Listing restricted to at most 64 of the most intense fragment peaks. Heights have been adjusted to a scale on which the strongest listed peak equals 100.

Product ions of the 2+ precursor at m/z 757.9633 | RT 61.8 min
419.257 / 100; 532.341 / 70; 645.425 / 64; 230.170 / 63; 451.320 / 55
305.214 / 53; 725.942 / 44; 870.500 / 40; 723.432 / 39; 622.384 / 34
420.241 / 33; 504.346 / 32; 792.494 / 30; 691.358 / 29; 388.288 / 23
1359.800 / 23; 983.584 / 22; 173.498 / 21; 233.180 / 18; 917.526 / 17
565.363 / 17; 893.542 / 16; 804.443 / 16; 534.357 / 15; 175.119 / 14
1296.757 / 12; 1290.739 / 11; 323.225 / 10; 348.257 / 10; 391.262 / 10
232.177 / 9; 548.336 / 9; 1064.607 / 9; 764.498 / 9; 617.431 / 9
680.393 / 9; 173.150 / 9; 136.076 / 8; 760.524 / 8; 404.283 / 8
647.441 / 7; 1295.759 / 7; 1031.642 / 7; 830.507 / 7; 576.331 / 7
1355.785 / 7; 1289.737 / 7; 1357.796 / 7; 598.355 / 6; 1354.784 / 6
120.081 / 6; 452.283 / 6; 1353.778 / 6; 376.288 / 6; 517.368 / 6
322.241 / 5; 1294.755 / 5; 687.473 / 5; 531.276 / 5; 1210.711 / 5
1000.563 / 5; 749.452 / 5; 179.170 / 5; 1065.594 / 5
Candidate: [+304.2071]-NILFTGNK[+304.2071]
Posterior probability: 0.99
Not ruled out: none
PTMs: a TMTpro tag on the N-terminus and a TMTpro tag on K8; Theoretical neutral mass: 1513.9114 Da; Precursor mass error: +0.5 ppm; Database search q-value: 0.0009; Protein: Aftiphilin (Aftph, A0A8I5ZX25); Residues: 734-741; Organism: Rattus norvegicus; Precursor neutral mass: 1513.912 Da; Order taken from the database: none
Fragment ions:
419.257 / 100 [b1]; 532.341 / 70 [b2]; 645.425 / 64 [b3]; 230.170 / 63 [?]; 451.320 / 55 [y1]
305.214 / 53 [tag ion]; 725.942 / 44 [?]; 870.500 / 40 [y5]; 723.432 / 39 [y4]; 622.384 / 34 [y3]
420.241 / 33 [?]; 504.346 / 32 [a2]; 792.494 / 30 [b4]; 691.358 / 29 [?]; 388.288 / 23 [?]
1359.800 / 23 [?]; 983.584 / 22 [y6]; 173.498 / 21 [?]; 233.180 / 18 [?]; 917.526 / 17 [?]
565.363 / 17 [y2]; 893.542 / 16 [b5]; 804.443 / 16 [?]; 534.357 / 15 [?]; 175.119 / 14 [?]
1296.757 / 12 [?]; 1290.739 / 11 [?]; 323.225 / 10 [?]; 348.257 / 10 [?]; 391.262 / 10 [a1]
232.177 / 9 [?]; 548.336 / 9 [y2-NH3]; 1064.607 / 9 [b7]; 764.498 / 9 [a4]; 617.431 / 9 [a3]
680.393 / 9 [?]; 173.150 / 9 [?]; 136.076 / 8 [?]; 760.524 / 8 [?]; 404.283 / 8 [?]
647.441 / 7 [?]; 1295.759 / 7 [?]; 1031.642 / 7 [?]; 830.507 / 7 [?]; 576.331 / 7 [?]
1355.785 / 7 [?]; 1289.737 / 7 [?]; 1357.796 / 7 [?]; 598.355 / 6 [?]; 1354.784 / 6 [?]
120.081 / 6 [imm. F]; 452.283 / 6 [?]; 1353.778 / 6 [?]; 376.288 / 6 [?]; 517.368 / 6 [?]
322.241 / 5 [?]; 1294.755 / 5 [?]; 687.473 / 5 [?]; 531.276 / 5 [?]; 1210.711 / 5 [?]
1000.563 / 5 [?]; 749.452 / 5 [precursor-NH3++]; 179.170 / 5 [?]; 1065.594 / 5 [?]

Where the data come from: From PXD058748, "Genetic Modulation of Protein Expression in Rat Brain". organism=Rattus norvegicus. Recorded for this sample: material: whole brain. The digesting enzyme was trypsin. Spectra were recorded on Orbitrap Fusion using HCD fragmentation.